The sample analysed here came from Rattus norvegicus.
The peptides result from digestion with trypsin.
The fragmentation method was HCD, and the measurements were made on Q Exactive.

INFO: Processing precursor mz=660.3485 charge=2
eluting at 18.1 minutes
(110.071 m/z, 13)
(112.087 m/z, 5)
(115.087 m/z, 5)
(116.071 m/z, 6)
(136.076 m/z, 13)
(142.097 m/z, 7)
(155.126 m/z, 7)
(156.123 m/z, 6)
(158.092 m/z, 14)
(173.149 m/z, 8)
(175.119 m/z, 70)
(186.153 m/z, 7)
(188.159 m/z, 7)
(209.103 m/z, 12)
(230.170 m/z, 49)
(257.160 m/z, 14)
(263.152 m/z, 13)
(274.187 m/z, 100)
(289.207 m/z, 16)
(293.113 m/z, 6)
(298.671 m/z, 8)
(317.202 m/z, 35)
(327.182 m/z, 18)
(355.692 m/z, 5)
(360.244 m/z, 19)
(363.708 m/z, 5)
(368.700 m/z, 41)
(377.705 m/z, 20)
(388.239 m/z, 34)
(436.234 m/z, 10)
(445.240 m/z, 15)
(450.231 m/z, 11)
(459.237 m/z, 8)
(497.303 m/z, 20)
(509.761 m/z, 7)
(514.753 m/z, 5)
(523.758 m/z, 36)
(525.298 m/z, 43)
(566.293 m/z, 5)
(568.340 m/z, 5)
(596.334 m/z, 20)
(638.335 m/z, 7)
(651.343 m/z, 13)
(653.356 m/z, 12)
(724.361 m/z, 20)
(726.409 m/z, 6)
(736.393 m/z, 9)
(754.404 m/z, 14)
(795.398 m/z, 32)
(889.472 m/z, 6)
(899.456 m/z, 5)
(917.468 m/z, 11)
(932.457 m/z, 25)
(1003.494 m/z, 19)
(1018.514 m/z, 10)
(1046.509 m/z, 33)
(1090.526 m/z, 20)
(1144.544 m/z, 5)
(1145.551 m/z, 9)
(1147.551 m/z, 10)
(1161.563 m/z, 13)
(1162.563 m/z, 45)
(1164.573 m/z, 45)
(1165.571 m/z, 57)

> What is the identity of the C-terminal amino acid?
Arginine, symbol R.

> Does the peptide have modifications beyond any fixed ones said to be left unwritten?
Yes. On the peptide: a TMT 6/10/11-plex tag on the N-terminus.

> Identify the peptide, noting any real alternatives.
{"(+229.16)-SAHAGTYEVR": "firm"}

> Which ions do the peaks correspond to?
110.071  immonium H
112.087  immonium R-17
136.076  immonium Y
158.092  y1-17
175.119  y1
209.103  internal AH
230.170  tag ion
257.160  y2-17
274.187  y2
289.207  a1
293.113  internal YE
317.202  b1
327.182  b5^2
360.244  a2
368.700  b6-18^2
377.705  b6^2
388.239  b2
450.231  b7-18^2
459.237  b7^2
497.303  a3
514.753  b8-18^2
523.758  b8^2
525.298  b3
566.293  y4
568.340  a4
596.334  b4
651.343  parent-18^2
653.356  b5
724.361  y6
726.409  a6
736.393  b6-18
754.404  b6
795.398  y7
889.472  a7
899.456  b7-18
917.468  b7
932.457  y8
1003.494  y9
1018.514  a8
1046.509  b8

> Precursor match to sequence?
Calc. m/z 660.3489, error -0.6 ppm.

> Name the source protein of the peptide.
Translocon-associated protein subunit delta (Ssr4, Q07984), residues 96 to 105.